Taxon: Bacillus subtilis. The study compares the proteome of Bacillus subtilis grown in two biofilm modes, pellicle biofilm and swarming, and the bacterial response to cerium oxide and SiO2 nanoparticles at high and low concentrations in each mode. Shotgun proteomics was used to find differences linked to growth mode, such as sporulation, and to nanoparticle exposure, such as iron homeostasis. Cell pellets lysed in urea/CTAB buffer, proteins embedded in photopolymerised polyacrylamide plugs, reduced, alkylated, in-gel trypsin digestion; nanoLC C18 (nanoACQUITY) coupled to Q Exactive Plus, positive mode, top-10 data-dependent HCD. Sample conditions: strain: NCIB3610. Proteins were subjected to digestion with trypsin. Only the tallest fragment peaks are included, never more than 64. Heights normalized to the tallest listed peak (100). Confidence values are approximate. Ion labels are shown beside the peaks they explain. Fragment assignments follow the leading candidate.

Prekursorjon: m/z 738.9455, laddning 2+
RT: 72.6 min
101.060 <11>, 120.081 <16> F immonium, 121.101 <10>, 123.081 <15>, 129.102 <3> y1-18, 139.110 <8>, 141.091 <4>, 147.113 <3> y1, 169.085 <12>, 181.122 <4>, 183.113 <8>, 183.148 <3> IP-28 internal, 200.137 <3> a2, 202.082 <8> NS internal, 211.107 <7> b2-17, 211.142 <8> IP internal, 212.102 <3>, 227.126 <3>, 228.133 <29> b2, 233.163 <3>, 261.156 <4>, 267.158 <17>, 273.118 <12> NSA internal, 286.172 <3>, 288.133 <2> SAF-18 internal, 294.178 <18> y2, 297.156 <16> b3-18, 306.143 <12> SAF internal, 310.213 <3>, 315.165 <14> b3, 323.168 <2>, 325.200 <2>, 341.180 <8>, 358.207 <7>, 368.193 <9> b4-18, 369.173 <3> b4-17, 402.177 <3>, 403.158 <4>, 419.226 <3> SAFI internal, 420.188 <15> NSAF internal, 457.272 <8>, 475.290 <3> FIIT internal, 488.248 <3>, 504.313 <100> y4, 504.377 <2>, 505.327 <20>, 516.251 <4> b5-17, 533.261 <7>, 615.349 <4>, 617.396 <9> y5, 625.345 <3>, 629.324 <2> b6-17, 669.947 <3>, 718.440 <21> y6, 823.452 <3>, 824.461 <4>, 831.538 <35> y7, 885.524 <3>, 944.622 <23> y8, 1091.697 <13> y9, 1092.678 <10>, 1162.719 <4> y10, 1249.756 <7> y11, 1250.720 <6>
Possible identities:
1) INSAFIITIPIFK: very strong, 99%
Modifications: none | Chemical formula: C73H117N15O17 | Explained intensity: 66% | Bond coverage: 10 of 12 | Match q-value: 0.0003 | Protein match: Uncharacterized protein YceH (yceH, O34833) | Neutral mass: 1475.876 Da